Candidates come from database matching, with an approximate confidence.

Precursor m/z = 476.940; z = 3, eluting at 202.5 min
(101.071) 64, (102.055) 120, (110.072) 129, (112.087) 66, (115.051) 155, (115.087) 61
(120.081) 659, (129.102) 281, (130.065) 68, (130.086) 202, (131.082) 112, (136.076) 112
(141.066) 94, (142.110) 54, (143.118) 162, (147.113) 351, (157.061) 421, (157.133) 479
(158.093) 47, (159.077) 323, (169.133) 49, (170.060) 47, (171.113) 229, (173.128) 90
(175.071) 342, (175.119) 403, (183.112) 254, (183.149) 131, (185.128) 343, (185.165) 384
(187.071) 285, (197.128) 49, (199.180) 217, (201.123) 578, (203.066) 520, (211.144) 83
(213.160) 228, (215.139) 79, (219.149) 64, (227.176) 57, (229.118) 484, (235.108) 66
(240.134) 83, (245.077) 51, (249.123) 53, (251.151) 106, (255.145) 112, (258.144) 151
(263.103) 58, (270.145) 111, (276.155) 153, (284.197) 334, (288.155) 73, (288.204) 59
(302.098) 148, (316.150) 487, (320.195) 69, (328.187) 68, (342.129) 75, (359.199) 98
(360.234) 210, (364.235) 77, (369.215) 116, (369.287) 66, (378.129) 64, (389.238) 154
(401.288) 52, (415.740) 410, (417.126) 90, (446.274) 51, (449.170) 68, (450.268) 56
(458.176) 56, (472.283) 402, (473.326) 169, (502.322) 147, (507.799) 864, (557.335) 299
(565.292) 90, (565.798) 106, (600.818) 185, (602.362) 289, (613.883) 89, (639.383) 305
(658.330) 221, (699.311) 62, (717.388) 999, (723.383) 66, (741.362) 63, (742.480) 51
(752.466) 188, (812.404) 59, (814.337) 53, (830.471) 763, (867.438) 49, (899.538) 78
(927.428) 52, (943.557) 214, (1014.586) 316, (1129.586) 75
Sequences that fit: {"SDLVALIDELGKR": 0.99}
Monoisotopic mass: 1427.7984 Da | Bonds covered: 9 of 12 | Order not fixed by the main ion series: S1-D2, E9-L10, G11-K12
Matched peaks: 175.119 is y1, 360.234 is y3, 602.362 is y5, 717.388 is y6, 359.199 is y6 2+, 830.471 is y7, 415.740 is y7 2+, 943.557 is y8, 472.283 is y8 2+, 1014.586 is y9, 507.799 is y9 2+, 557.335 is y10 2+, 203.066 is b2, 316.150 is b3, 158.093 is y1-NH3, 175.071 is a2, 288.155 is a3, 284.197 is LVA internal, 328.187 is DLV internal, 102.055 is E immonium, 112.087 is R-NH3 immonium

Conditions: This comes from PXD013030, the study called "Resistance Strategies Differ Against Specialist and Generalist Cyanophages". Sample conditions: organism: Synechococcus; treatment: cyanophage infection. Proteins were subjected to digestion with trypsin. Measured on Q Exactive (HCD).